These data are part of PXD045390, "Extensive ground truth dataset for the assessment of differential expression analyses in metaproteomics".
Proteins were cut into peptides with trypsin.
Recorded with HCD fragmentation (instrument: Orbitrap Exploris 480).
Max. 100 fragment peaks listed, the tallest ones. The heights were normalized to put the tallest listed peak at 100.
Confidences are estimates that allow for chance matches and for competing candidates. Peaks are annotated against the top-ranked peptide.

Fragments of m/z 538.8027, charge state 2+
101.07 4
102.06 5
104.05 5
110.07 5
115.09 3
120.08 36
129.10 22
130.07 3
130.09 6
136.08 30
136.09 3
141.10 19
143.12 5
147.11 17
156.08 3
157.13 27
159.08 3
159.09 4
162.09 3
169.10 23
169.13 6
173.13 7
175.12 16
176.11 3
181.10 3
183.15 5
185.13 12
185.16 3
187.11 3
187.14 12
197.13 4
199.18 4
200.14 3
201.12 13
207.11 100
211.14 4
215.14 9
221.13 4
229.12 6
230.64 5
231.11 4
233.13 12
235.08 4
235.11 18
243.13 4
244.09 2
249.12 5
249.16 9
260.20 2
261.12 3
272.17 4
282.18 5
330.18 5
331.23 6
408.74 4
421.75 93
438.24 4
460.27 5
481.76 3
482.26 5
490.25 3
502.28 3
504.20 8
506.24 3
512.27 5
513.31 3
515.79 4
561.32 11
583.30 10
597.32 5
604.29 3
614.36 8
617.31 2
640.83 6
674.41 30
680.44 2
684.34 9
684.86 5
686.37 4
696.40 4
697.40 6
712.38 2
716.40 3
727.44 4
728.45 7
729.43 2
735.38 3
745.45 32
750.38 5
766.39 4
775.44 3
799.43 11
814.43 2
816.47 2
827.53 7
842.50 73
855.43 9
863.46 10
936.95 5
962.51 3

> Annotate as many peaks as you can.
147.11	y1 +K
260.20	y2 +L
331.23	y3 +A
561.32	y5 +TE
674.41	y6 +L
745.45	y7 +A
842.50	y8 +P
421.75	y8++
235.11	b2 +SF
129.10	y1-H2O
130.09	y1-NH3
727.44	y7-H2O
207.11	a2
141.10	int(PA-CO)
157.13	int(AL-CO)
169.10	int(PA)
185.13	int(AL)
187.14	int(LT-CO)
197.13	int(LT-H2O)
215.14	int(LT)
282.18	int(PAL)
512.27	int(PALTE)
102.06	imm E
120.08	imm F

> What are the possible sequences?
SFPALTEALK
Conf.: 0.99
Alternative assignments: nothing close

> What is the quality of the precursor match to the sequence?
We calculate m/z 538.8030, so the error is -0.5 ppm.

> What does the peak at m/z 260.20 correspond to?
m/z 260.20 is labelled y2, which refers to the last 2 residues (LK), charge 1+.